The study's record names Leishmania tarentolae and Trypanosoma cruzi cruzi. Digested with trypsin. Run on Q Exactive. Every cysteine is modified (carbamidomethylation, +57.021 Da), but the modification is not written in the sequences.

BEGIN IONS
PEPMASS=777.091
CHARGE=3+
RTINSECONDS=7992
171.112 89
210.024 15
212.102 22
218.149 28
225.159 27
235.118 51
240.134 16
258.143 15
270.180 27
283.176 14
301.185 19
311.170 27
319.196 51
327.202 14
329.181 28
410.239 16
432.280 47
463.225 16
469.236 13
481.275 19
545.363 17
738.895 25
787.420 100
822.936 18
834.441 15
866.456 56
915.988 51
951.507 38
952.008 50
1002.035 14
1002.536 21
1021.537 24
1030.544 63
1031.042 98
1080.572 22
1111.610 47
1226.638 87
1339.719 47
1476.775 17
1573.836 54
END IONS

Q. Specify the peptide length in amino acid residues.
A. Residues: 23.

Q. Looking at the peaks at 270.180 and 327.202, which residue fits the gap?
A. The gap comes to 57.022. The residue that fits is glycine (G), residue mass 57.021.

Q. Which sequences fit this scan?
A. GLVGTAVSAPHLN[+0.9840]GSQFFILTAK
Est. probability: 99%

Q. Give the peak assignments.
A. y14++ (787.420), y20++ iso1 (1031.042), b2 (171.112), y11 (1226.638), y20++ (1030.544), y16++ (866.456), y14 (1573.836), internal-PH (235.118), y17++ (915.988), y3 (319.196), y18++ iso1 (952.008), y12 (1339.719), y4 (432.280), y10 (1111.610), y18++ (951.507), internal-VGTA (329.181), y2 (218.149), b3 (270.180), y13++ (738.895), y20-H2O++ (1021.537), y19++ iso1 (1002.536), y3-H2O (301.185), b6-H2O (481.275), y15++ (822.936), y13 (1476.775), y5 (545.363), b5-H2O (410.239), internal-VGT-H2O (240.134), internal-VGT (258.143), b4 (327.202), y19++ (1002.035)

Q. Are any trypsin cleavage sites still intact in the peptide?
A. No.

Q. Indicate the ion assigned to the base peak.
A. Ion: y14++. m/z: 787.420. Corresponds to the last 14 residues (PHLNGSQFFILTAK), charge 2+.

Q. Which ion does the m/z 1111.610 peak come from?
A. m/z 1111.610 is assigned as y10, that is, the last 10 residues (GSQFFILTAK), charge 1+.